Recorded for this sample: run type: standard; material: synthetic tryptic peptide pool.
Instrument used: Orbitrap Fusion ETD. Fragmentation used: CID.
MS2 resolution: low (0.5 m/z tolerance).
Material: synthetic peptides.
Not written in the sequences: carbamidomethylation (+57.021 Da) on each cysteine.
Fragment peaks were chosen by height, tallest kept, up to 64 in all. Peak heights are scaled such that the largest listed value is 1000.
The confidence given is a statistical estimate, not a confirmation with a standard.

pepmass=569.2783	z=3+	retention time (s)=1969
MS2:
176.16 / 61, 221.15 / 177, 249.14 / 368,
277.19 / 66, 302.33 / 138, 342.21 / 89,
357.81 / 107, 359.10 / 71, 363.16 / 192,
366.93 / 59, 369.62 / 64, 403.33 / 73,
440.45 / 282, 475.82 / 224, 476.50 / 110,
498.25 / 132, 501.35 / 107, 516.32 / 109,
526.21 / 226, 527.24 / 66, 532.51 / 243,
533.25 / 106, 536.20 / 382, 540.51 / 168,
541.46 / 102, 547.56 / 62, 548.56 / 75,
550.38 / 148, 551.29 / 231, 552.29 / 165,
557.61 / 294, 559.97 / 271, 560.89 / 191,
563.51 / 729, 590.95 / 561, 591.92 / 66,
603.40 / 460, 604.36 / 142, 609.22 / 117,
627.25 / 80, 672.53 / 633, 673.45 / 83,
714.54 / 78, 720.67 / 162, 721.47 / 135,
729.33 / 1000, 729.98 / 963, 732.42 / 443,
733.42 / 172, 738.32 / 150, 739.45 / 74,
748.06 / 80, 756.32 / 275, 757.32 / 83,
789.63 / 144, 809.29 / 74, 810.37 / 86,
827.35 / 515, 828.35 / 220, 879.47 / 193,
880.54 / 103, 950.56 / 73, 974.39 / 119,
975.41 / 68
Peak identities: y3 +QKK (403.33); y4 +L (516.32); y5 +S (603.40); y5++ (302.33); y6 +E (732.42); y6++ (366.93); y7 +F (879.47); y7++ (440.45); y8 +A (950.56); y8++ (475.82); y9++ +E (540.51); y10++ +T (590.95); y11++ +Y (672.53); y12++ +N (729.33); b2 +(-17.03)-QH (249.14); b3 +N (363.16); b4 +Y (526.21); b5 +T (627.25); b6 +E (756.32); b7 +A (827.35); b8 +F (974.39); y6-H2O (714.54); b5-H2O (609.22); b6-H2O (738.32); b7-H2O (809.29); a2 (221.15); a4 (498.25); precursor-H2O+++ (563.51); b4 isotope (527.24); y5 isotope (604.36); y6 isotope (733.42); b6-H2O isotope (739.45); b6 isotope (757.32); b7 isotope (828.35); y7 isotope (880.54); b8 isotope (975.41)
Putative peptide: (-17.03)-QHNYTEAFESLQKK
Estimated probability: 0.99
Modifications: cyclisation to pyroglutamate on the N-terminus | Molecular formula: C76H112N20O25 | Error: +1.4 ppm | Intensity explained: 65% | Bond coverage: 10 of 13 | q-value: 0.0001 | Order taken from the database: Q1-H2, Q12-K14